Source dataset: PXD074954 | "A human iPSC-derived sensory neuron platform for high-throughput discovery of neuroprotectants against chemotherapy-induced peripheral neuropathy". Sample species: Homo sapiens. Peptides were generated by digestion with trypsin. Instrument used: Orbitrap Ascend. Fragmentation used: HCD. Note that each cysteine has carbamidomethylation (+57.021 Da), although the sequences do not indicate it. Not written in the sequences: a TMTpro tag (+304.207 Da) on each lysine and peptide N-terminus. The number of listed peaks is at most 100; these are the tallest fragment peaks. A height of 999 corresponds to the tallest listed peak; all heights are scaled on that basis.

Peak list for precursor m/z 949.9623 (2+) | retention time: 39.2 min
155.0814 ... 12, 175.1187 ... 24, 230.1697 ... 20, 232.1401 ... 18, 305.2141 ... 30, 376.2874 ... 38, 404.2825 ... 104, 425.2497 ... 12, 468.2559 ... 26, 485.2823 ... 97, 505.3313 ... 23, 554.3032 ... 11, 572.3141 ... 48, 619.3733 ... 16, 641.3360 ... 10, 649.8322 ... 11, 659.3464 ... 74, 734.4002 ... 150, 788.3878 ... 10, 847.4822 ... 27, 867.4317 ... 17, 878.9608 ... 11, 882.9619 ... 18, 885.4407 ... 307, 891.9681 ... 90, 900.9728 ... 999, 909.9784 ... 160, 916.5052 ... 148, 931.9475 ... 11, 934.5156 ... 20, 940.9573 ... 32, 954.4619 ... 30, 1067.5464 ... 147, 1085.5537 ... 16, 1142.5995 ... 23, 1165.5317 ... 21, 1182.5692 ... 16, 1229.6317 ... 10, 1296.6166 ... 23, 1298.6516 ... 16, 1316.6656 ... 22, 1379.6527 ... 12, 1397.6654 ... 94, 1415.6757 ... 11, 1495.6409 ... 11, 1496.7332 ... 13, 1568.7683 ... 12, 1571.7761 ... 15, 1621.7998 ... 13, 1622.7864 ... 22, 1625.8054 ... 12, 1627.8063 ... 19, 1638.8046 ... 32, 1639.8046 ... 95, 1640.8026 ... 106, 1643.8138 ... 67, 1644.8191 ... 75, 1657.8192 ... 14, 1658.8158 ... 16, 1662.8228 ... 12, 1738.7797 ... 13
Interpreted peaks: 175.1187 -> y1 +R, 232.1401 -> y2 +G, 485.2823 -> y5 +PGV, 572.3141 -> y6 +S, 659.3464 -> y7 +S, 788.3878 -> y8 +E, 885.4407 -> y9 +P, 1165.5317 -> y11 +IS[+79.9663], 1495.6409 -> y14 +TND, 404.2825 -> b1 +V, 505.3313 -> b2 +T, 619.3733 -> b3 +N, 734.4002 -> b4 +D, 847.4822 -> b5 +I, 468.2559 -> y5-NH3, 554.3032 -> y6-H2O, 641.3360 -> y7-H2O, 867.4317 -> y9-H2O, 954.4619 -> y10-H3PO4, 1067.5464 -> y11-H3PO4, 1182.5692 -> y12-H3PO4, 1296.6166 -> y13-H3PO4, 1397.6654 -> y14-H3PO4, 916.5052 -> b6-H3PO4, 1142.5995 -> b8-H3PO4, 1229.6317 -> b9-H3PO4, 1316.6656 -> b10-H3PO4, 376.2874 -> a1, 900.9728 -> precursor-H3PO4 2+, 940.9573 -> precursor-H2O 2+, 155.0814 -> PG internal, 305.2141 -> cleaved tag
First choice: VTNDIS[+79.9663]PESSPGVGR
Assignment confidence: confident
PTMs: phosphorylation on S6
Chemical formula: C70[13C]7H129N20[15N]2O31P
Mass error: -0.4 ppm
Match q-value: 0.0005
Taxon: Homo sapiens
Order not shown by the fragments: P11-V13